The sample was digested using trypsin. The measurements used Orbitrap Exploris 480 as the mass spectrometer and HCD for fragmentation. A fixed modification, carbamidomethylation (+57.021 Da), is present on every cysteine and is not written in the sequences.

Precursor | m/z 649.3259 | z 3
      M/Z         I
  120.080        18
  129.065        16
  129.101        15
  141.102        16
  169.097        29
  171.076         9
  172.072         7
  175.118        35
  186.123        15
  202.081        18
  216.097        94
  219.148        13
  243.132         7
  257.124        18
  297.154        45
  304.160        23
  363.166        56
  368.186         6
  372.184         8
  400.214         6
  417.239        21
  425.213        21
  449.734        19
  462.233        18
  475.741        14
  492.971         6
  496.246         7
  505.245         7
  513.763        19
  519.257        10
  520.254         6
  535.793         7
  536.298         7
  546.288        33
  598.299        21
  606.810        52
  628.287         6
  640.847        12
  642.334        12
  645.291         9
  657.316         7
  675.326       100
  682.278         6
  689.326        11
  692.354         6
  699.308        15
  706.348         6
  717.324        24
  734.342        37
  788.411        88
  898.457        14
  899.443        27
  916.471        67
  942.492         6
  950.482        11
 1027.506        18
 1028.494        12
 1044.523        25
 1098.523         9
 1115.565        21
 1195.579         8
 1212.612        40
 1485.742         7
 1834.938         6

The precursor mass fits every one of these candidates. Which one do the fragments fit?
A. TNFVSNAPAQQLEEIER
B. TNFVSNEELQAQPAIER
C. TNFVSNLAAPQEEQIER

Answer: A (TNFVSNAPAQQLEEIER).

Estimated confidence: firm, 99%
Fragment ions: 120.080: immonium F | 141.102: internal AP-CO | 169.097: internal AP | 175.118: y1 | 202.081: internal SN | 216.097: b2 | 243.132: internal LE | 257.124: internal QQ | 297.154: internal PAQ | 304.160: y2 | 363.166: b3 | 372.184: internal VSNA | 400.214: y3-NH3 | 417.239: y3 | 425.213: internal PAQQ | 449.734: y7-H2O++ | 462.233: b4 | 513.763: y8-H2O++ | 546.288: y4 | 598.299: y10-NH3++ | 606.810: y10++ | 642.334: y11++ | 645.291: b6-H2O | 657.316: y5-H2O | 675.326: y5 | 706.348: a7 | 717.324: b7-NH3 | 734.342: b7 | 788.411: y6 | 898.457: y7-H2O | 899.443: y7-NH3 | 916.471: y7 | 1027.506: y8-NH3 | 1044.523: y8 | 1098.523: y9-NH3 | 1115.565: y9 | 1195.579: y10-NH3 | 1212.612: y10